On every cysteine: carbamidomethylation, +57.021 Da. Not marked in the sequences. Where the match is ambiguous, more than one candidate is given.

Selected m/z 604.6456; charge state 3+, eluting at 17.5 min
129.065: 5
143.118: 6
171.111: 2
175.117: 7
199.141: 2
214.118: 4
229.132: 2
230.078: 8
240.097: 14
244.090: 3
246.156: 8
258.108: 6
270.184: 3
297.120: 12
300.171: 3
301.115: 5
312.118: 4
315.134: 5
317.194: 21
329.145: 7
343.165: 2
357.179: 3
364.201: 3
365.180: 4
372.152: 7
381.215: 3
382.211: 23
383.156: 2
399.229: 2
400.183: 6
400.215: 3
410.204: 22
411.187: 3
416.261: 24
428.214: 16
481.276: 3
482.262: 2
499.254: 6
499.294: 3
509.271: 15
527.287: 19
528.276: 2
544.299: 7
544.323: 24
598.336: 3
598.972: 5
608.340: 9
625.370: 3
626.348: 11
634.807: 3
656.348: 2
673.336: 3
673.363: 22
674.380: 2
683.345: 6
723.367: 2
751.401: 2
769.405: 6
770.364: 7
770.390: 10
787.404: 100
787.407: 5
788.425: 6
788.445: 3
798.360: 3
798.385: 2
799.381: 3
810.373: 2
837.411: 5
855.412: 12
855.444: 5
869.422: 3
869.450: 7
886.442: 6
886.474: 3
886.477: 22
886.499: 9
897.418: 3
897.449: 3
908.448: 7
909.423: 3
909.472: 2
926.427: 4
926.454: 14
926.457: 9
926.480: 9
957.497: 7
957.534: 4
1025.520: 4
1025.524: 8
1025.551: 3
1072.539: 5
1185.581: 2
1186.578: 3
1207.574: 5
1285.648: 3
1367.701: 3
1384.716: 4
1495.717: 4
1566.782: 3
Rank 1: EQGIVVNDAVNEQVAAR
Assignment confidence: high
Chemical formula: C75H126N24O28 | Calculated mass: 1810.9173 Da | Error: -1.3 ppm | Intensity explained: 55% | Backbone bonds with an ion: 15 of 16 | Neutral mass: 1810.915 Da
Assigned peaks: 175.117 = y1; 246.156 = y2; 317.194 = y3; 416.261 = y4; 544.323 = y5; 673.363 = y6; 787.407 = y7; 886.474 = y8; 1072.539 = y10; 1186.578 = y11; 1285.648 = y12; 1384.716 = y13; 258.108 = b2; 315.134 = b3; 428.214 = b4; 527.287 = b5; 626.348 = b6; 855.412 = b8; 926.457 = b9; 1025.524 = b10; 1566.782 = b15; 229.132 = y2-NH3; 399.229 = y4-NH3; 769.405 = y7-H2O; 869.450 = y8-NH3; 634.807 = y12-NH3^2; 1367.701 = y13-NH3; 240.097 = b2-H2O; 297.120 = b3-H2O; 410.204 = b4-H2O; 411.187 = b4-NH3; 509.271 = b5-H2O; 608.340 = b6-H2O; 723.367 = b7-NH3; 837.411 = b8-H2O; 908.448 = b9-H2O; 909.423 = b9-NH3; 400.215 = a4; 499.294 = a5; 598.972 = precursor-NH3^3; 143.118 = int(GI-CO); 171.111 = int(GI); 199.141 = int(VV); 214.118 = int(VN); 230.078 = int(ND); 244.090 = int(NE); 270.184 = int(GIV); 301.115 = int(NDA); 329.145 = int(VND); 343.165 = int(VNE); 357.179 = int(EQV); 372.152 = int(NEQ); 400.183 = int(VNDA)

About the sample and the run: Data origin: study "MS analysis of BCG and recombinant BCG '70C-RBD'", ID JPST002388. Experimental condition: organism: Mycobacterium bovis BCG; medium: Sauton medium; extract: SDS-PAGE gel band, in-gel trypsin digest. Proteolysis was carried out with trypsin. For these measurements the instrument was TripleTOF 5600.